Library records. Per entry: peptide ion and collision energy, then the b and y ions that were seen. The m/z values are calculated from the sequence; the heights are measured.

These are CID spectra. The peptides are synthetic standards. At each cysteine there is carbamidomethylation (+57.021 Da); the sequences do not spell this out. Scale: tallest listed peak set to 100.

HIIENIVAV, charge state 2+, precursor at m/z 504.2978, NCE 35
189.123 10 (y2)
288.192 3 (y3)
360.706 2 (b6^2)
410.240 34 (b7^2)
445.758 100 (b8^2)
720.404 11 (b6)
819.472 28 (b7)
890.509 7 (b8)

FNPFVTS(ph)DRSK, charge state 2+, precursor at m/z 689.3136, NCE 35
262.119 5 (b2)
359.171 4 (b3)
387.163 2 (y6^2)
390.246 5 (y3)
505.273 3 (y4)
506.240 6 (b4)
510.232 39 (y8^2)
558.758 100 (y9^2)
572.745 8 (b9^2)
605.308 7 (b5)
615.779 5 (y10^2)
616.261 2 (b10^2)
672.271 15 (y5)
706.356 1 (b6)
773.319 9 (y6)
872.387 5 (y7)
873.354 3 (b7)
988.381 3 (b8)
1019.456 4 (y8)
1116.509 7 (y9)
1230.551 1 (y10)

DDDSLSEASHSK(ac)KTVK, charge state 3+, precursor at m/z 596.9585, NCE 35
231.061 12 (b2)
346.088 7 (b3)
347.229 1 (y3)
366.734 1 (y6^2)
433.120 8 (b4)
435.264 4 (y7^2)
478.780 5 (y8^2)
514.298 9 (y9^2)
529.207 1 (b10^2)
546.204 6 (b5)
578.820 19 (y10^2)
622.336 67 (y11^2)
633.236 1 (b6)
678.878 47 (y12^2)
722.394 55 (y13^2)
762.279 1 (b7)
772.347 3 (b14^2)
779.907 100 (y14^2)
821.881 2 (b15^2)
833.316 1 (b8)
837.421 3 (y15^2)

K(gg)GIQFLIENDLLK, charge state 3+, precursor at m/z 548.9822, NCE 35
260.197 6 (y2)
271.158 1 (b4^2)
344.692 4 (b5^2)
366.200 3 (y6^2)
373.281 2 (y3)
401.235 91 (b6^2)
413.251 5 (b3)
422.742 47 (y7^2)
457.777 100 (b7^2)
479.284 12 (y8^2)
488.308 4 (y4)
522.298 35 (b8^2)
541.309 7 (b4)
579.319 5 (b9^2)
602.351 26 (y5)
636.833 3 (b10^2)
673.390 2 (y11^2)
688.378 21 (b5)
693.375 16 (b11^2)
701.901 1 (y12^2)
731.393 90 (y6)
749.917 45 (b12^2)
801.462 38 (b6)
844.477 79 (y7)
914.546 3 (b7)
957.562 3 (y8)

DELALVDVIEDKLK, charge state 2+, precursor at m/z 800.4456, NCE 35
245.077 11 (b2)
260.197 2 (y2)
358.161 26 (b3)
388.292 9 (y3)
429.198 26 (b4)
480.274 1 (y8^2)
503.319 11 (y4)
542.282 23 (b5)
586.350 9 (y10^2)
621.869 21 (y11^2)
632.361 17 (y5)
641.350 16 (b6)
670.851 1 (b12^2)
678.411 33 (y12^2)
727.393 3 (b13^2)
742.932 12 (y13^2)
745.445 31 (y6)
756.377 28 (b7)
844.514 45 (y7)
855.446 12 (b8)
959.541 100 (y8)
968.530 8 (b9)
1058.609 96 (y9)
1097.573 4 (b10)
1171.693 49 (y10)
1212.599 3 (b11)
1242.730 22 (y11)
1340.694 2 (b12)
1355.814 3 (y12)
1453.778 11 (b13)

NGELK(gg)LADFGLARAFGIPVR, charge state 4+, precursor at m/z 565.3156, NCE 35
172.072 2 (b2)
175.119 1 (y1)
186.124 2 (y3^2)
242.666 3 (y4^2)
301.114 10 (b3)
367.229 1 (y10^3)
371.240 24 (y3)
385.214 2 (b6^2)
414.198 7 (b4)
420.732 6 (b7^2)
435.259 17 (y12^3)
458.280 4 (y8^2)
473.602 4 (y13^3)
478.246 10 (b8^2)
484.324 2 (y4)
493.798 28 (y9^2)
497.281 4 (y14^3)
500.604 3 (b13^3)
524.283 5 (b14^3)
534.975 11 (y15^3)
541.346 12 (y5)
550.340 16 (y10^2)
551.780 28 (b9^2)
573.306 2 (b15^3)
578.851 100 (y11^2)
580.291 11 (b10^2)
592.313 2 (b16^3)
615.688 32 (y16^3)
630.007 8 (b17^3)
636.833 6 (b11^2)
652.385 23 (y12^2)
653.383 49 (y17^3)
656.336 7 (b5)
672.351 2 (b12^2)
688.414 2 (y6)
695.381 1 (b19^3)
696.397 9 (y18^3)
709.899 31 (y13^2)
715.404 7 (y19^3)
745.417 9 (y14^2)
759.451 2 (y7)
769.420 4 (b6)
785.920 7 (b14^2)
801.959 5 (y15^2)
840.457 4 (b7)
859.455 2 (b15^2)
887.965 16 (b16^2)
944.507 2 (b17^2)
955.484 4 (b8)

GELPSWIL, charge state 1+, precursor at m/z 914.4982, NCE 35
300.155 1 (b3)
484.240 12 (b5)
615.350 59 (y5)
670.320 45 (b6)
728.434 11 (y6)
783.404 100 (b7)

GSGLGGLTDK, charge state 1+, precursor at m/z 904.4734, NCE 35
262.140 3 (y2)
315.166 2 (b4)
363.187 49 (y3)
372.188 3 (b5)
429.209 5 (b6)
476.271 27 (y4)
533.293 44 (y5)
542.293 13 (b7)
590.314 100 (y6)
643.341 16 (b8)
703.398 26 (y7)
758.368 64 (b9)
760.420 88 (y8)
847.452 11 (y9)

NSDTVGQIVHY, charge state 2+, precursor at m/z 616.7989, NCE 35
202.082 7 (b2)
317.109 6 (b3)
319.140 21 (y2)
418.157 29 (b4)
516.261 1 (y9^2)
517.225 29 (b5)
526.262 12 (b10^2)
531.293 29 (y4)
559.777 6 (y10^2)
574.247 4 (b6)
659.351 8 (y5)
702.305 11 (b7)
716.373 100 (y6)
815.389 34 (b8)
914.458 16 (b9)
916.489 17 (y8)
1031.516 16 (y9)
1051.517 2 (b10)

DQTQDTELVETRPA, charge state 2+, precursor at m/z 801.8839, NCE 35
244.093 3 (b2)
343.209 11 (y3)
345.140 3 (b3)
444.257 20 (y4)
457.751 1 (y8^2)
473.199 3 (b4)
565.788 3 (y10^2)
573.299 100 (y5)
588.226 4 (b5)
672.367 31 (y6)
680.341 7 (y12^2)
689.274 7 (b6)
708.834 37 (b12^2)
744.370 4 (y13^2)
757.360 14 (b13^2)
785.452 26 (y7)
818.316 4 (b7)
914.494 14 (y8)
931.400 16 (b8)
1015.542 10 (y9)
1030.469 57 (b9)
1130.569 11 (y10)
1159.511 14 (b10)
1258.627 7 (y11)
1260.559 14 (b11)
1359.675 6 (y12)
1416.660 41 (b12)

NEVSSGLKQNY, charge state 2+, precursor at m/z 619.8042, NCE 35
182.081 4 (y1)
244.093 40 (b2)
296.124 15 (y2)
343.161 66 (b3)
408.217 4 (b8^2)
424.183 11 (y3)
430.193 15 (b4)
472.246 5 (b9^2)
498.261 8 (y9^2)
517.225 4 (b5)
529.267 91 (b10^2)
552.278 58 (y4)
562.783 5 (y10^2)
574.247 4 (b6)
665.362 12 (y5)
687.331 36 (b7)
722.383 29 (y6)
809.415 35 (y7)
815.426 18 (b8)
896.447 100 (y8)
943.484 37 (b9)
995.516 48 (y9)
1057.527 16 (b10)